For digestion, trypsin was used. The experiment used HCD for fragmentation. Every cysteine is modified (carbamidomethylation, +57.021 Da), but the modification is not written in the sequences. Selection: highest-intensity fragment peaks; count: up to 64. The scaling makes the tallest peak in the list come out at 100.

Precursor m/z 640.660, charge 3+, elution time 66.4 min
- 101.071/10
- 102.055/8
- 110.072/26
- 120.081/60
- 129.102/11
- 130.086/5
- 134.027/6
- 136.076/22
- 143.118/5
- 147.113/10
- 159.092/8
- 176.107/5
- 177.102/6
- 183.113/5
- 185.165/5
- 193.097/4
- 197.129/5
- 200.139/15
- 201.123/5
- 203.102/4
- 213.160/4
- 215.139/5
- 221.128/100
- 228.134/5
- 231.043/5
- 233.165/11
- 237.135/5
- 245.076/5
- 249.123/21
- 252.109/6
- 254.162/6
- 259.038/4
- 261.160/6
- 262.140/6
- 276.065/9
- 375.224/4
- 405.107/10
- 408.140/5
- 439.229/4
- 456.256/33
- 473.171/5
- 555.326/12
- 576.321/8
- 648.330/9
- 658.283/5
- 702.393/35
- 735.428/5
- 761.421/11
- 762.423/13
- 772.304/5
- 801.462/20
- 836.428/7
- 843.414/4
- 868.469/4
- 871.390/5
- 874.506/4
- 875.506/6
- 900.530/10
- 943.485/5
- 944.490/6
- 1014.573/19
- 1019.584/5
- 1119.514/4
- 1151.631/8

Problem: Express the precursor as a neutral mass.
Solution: The calculation (m/z − 1.00728) × 3 returns 1918.958 Da.

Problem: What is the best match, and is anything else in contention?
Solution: TFEDYLHNVVFVPRPS (0.99)

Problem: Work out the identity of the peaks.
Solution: 102.055 -> imm(E); 110.072 -> imm(H); 120.081 -> imm(F); 136.076 -> imm(Y); 197.129 -> internal VP; 203.102 -> y2; 221.128 -> a2; 245.076 -> internal ED; 249.123 -> b2; 252.109 -> internal HN; 254.162 -> internal PR; 408.140 -> internal EDY; 439.229 -> y4-NH3; 456.256 -> y4; 555.326 -> y5; 576.321 -> y10(2+); 702.393 -> y6; 801.462 -> y7; 836.428 -> y14(2+); 900.530 -> y8; 1014.573 -> y9; 1119.514 -> b9; 1151.631 -> y10

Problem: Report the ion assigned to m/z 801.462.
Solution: That peak, m/z 801.462, is y7: the last 7 residues (VFVPRPS), charge 1+.